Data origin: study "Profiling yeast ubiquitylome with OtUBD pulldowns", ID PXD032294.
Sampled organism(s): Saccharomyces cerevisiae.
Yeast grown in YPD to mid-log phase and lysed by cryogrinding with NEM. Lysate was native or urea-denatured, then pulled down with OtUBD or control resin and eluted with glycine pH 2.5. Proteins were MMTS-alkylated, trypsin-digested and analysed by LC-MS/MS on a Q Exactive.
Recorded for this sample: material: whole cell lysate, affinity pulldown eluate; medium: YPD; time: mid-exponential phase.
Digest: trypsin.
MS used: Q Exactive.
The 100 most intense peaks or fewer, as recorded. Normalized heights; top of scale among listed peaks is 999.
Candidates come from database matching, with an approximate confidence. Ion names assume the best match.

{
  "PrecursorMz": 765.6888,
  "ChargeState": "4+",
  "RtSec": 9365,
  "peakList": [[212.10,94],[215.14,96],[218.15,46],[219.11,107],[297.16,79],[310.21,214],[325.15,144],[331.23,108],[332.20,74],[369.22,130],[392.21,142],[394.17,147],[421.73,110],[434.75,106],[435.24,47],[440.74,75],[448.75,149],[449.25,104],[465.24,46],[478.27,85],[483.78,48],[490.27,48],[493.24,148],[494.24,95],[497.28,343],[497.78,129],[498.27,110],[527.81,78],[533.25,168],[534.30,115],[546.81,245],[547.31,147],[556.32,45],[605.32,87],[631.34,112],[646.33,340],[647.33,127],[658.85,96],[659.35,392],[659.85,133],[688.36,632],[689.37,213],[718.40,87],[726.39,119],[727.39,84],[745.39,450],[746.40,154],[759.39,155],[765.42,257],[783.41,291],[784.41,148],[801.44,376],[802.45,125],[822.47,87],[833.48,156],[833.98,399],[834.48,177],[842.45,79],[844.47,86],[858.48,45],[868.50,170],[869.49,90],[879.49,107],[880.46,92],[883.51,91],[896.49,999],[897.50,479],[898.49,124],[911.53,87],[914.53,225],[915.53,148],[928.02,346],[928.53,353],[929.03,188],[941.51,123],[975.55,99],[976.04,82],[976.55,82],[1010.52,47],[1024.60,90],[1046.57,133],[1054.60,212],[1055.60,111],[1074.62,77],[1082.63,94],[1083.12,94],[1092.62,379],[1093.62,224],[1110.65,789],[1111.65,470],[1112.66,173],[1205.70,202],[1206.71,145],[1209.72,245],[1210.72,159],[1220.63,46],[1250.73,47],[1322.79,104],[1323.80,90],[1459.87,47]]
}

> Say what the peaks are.
896.49 = b8, 1110.65 = y11, 688.36 = y7, 897.50 = b8+i, 1111.65 = y11+i, 1092.62 = b10, 801.44 = y8, 928.53 = y18(2+)+i, 928.02 = y18(2+), 497.28 = b9(2+), 646.33 = int(PNPSHI), 783.41 = b7, 1209.72 = y12, 546.81 = b10(2+), 914.53 = y9, 1093.62 = b10+i, 310.21 = int(IPV), 689.37 = y7+i, 1205.70 = b11, 929.03 = y18(2+)+2i, 1112.66 = y11+2i, 868.50 = a8, 533.25 = int(PNPSH), 1210.72 = y12+i, 448.75 = b8(2+), 915.53 = y9+i, 784.41 = b7+i, 547.31 = b10(2+)+i, 1206.71 = b11+i, 392.21 = b7(2+), 497.78 = b9(2+)+i, 647.33 = int(PNPSHI)+i, 802.45 = y8+i, 898.49 = b8+2i, 726.39 = b6, 534.30 = b15(3+), 631.34 = y6, 331.23 = y3, 879.49 = y17(2+), 219.11 = int(AF), 449.25 = b8(2+)+i, 1322.79 = y13, 975.55 = b18(2+), 1082.63 = y21(2+), 212.10 = int(PN), 1323.80 = y13+i, 822.47 = y16(2+), 727.39 = b6+i, 976.04 = b18(2+)+i, 976.55 = b18(2+)+2i, 1074.62 = b10-H2O, 1459.87 = y14, 218.15 = y2

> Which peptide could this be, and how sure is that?
- KAFHELGIPVIPNPSHIVPVLIGNADLAK (0.99)

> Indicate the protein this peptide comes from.
5-aminolevulinate synthase, mitochondrial (HEM1, P09950), residues 403 to 431.

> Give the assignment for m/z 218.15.
At m/z 218.15 the ion is y2, which denotes the last 2 residues (AK), charge 1+.